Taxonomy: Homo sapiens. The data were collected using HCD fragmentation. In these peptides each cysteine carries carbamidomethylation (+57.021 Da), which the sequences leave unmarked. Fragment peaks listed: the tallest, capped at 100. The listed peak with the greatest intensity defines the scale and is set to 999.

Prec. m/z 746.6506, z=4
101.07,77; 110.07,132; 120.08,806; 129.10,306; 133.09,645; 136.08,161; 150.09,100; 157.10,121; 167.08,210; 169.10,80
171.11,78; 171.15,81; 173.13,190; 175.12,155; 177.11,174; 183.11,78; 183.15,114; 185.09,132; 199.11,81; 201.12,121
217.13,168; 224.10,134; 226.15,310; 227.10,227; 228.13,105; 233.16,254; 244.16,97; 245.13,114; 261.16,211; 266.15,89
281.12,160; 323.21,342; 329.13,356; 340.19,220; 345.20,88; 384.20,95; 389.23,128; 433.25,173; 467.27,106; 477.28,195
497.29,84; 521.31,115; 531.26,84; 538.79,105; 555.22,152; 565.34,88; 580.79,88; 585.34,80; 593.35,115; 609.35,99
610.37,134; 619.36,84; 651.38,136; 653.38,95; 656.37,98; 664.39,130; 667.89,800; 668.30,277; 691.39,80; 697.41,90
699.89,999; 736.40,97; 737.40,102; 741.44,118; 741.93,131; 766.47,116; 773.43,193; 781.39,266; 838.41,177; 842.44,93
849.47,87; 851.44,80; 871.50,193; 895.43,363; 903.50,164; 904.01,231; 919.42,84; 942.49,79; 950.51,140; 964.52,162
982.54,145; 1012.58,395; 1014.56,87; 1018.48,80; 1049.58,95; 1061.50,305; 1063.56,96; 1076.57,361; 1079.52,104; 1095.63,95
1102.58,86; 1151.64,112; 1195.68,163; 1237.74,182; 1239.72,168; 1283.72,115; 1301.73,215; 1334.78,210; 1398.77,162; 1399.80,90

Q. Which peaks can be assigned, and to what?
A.
ion	m/z
y1	175.12
y6	736.40
y7	851.44
y9	1076.57
y9^2	538.79
y11	1301.73
y12	1398.77
y12^2	699.89
y13^2	773.43
y15^2	903.50
b3	329.13
b5	555.22
b6	668.30
b7	781.39
b8	838.41
b9	895.43
b11	1079.52
y2-NH3	245.13
y9-CH4SO	1012.58
y11-H2O	1283.72
y12-CH4SO	1334.78
y12-CH4SO^2	667.89
y15-CH4SO^2	871.50
b11-H2O	1061.50
int. LGG	228.13
int. PAP	266.15
int. PPK	323.21
int. PEL	340.19
immonium F	120.08
y15^2+i	904.01

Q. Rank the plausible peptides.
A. CPAPELLGGPSVFLFPPKPKDTLM(ox)ISR [99%]

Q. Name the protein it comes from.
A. Immunoglobulin gamma-1 heavy chain (P0DOX5), residues 231 to 257 (shared; other genes: 2).

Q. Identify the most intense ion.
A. For m/z 699.89, the assignment is y12^2: the last 12 residues (PPKPKDTLMISR), charge 2+.

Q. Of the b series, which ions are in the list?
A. b3, b5, b6, b7, b8, b9 and b11.

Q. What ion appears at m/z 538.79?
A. The ion y9^2 accounts for m/z 538.79: the last 9 residues (PKDTLMISR), charge 2+.